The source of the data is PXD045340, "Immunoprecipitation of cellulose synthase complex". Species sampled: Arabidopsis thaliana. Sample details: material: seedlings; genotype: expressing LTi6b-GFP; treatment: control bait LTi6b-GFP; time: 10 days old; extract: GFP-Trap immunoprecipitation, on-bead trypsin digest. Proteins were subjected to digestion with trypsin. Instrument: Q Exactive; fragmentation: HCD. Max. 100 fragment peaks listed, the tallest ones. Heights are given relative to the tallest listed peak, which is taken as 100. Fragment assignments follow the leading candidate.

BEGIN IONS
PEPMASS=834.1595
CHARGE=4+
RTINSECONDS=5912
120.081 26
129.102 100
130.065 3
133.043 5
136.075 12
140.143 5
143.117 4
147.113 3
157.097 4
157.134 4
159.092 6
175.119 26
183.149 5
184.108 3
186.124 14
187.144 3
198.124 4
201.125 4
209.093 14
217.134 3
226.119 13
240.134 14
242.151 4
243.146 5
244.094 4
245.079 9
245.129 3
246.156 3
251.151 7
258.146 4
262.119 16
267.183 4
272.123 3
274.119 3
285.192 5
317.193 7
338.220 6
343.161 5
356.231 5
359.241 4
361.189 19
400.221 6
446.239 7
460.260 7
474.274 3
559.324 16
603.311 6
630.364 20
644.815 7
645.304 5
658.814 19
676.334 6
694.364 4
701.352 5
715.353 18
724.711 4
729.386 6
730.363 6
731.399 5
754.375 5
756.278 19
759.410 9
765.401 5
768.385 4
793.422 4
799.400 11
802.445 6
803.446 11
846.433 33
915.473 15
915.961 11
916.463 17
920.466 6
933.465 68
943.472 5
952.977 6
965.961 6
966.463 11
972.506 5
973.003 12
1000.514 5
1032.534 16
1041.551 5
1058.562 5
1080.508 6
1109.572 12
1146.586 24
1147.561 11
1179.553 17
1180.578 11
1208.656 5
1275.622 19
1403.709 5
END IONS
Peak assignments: 129.102 = int GV-CO | 933.465 = y_9 | 846.433 = y_8 | 120.081 = immonium F | 175.119 = y_1 | 1146.586 = y_11 | 630.364 = y_6 | 658.814 = b_11(2+) | 1275.622 = y_12 | 715.353 = b_12(2+) | 1179.553 = b_10 | 559.324 = y_5 | 1032.534 = y_10 | 240.134 = int EK-H2O | 186.124 = b_2 | 799.400 = b_14-H2O(2+) | 966.463 = b_16(2+)+i | 245.079 = int DE | 759.410 = y_7 | 317.193 = y_3 | 446.239 = y_4 | 251.151 = int HL | 920.466 = b_8 | 159.092 = immonium W | 676.334 = b_6 | 965.961 = b_16(2+) | 400.221 = b_4 | 952.977 = y_17(2+) | 133.043 = immonium C(cam) | 1403.709 = y_13 | 1000.514 = y_18-H2O(2+) | 285.192 = b_3 | 754.375 = int PFC[Carbamidomethyl]VHL | 343.161 = int ENV | 267.183 = b_3-H2O | 157.097 = int GV | 244.094 = int EN | 258.146 = int EK | 246.156 = y_2 | 274.119 = int SW | 217.134 = int FP-CO | 272.123 = int GVD | 245.129 = int FP
Proposed peptides:
#1 KGVDEFPFC[Carbamidomethyl]VHLVSWEKENVSSEALEAAR (confidence 0.99)
Elemental formula: C148H225N39O47S
Calculated monoisotopic mass: 3332.6136 Da
Precursor mass error: -1.4 ppm
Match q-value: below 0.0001
Observed mass: 3332.609 Da
Residues whose order the peaks leave open: K1-G2, E5-F6, P7-F8, C9-V10, V13-E16